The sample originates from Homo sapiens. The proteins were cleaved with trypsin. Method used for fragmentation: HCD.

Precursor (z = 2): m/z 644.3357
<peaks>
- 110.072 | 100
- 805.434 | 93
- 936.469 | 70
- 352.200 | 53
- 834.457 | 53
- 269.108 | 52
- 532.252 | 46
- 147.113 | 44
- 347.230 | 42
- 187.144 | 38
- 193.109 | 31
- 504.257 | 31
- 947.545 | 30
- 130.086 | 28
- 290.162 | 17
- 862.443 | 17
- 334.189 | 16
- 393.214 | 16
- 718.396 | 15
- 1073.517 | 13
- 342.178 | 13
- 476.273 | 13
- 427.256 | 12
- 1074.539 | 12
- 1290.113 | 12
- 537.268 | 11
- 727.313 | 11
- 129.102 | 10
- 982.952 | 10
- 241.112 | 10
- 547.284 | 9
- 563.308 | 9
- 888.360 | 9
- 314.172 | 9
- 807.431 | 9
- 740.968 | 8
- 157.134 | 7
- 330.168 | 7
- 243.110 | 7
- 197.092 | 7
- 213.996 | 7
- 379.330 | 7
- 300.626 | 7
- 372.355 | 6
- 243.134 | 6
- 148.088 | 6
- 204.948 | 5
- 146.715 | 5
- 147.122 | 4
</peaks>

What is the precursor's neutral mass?
Neutral mass = 2 × (m/z − 1.00728) = 1286.657 Da.

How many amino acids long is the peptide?
A total of 11 residues.

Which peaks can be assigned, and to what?
* 147.11 = y(1)
* 347.23 = y(3)
* 476.27 = y(4)
* 718.40 = y(6)
* 805.43 = y(7)
* 936.47 = y(8)
* 1073.52 = y(9)
* 537.27 = y(9)++
* 352.20 = b(3)
* 342.18 = b(6)++
* 129.10 = y(1)-H2O
* 130.09 = y(1)-NH3
* 334.19 = b(3)-H2O
* 187.14 = a(2)
* 241.11 = internal HM-CO
* 243.13 = internal LE
* 269.11 = internal HM
* 330.17 = internal SLE
* 110.07 = imm H

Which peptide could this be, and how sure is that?
1. TLHMSLEESIK	very high

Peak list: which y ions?
y1, y3, y4, y6, y7, y8 and y9.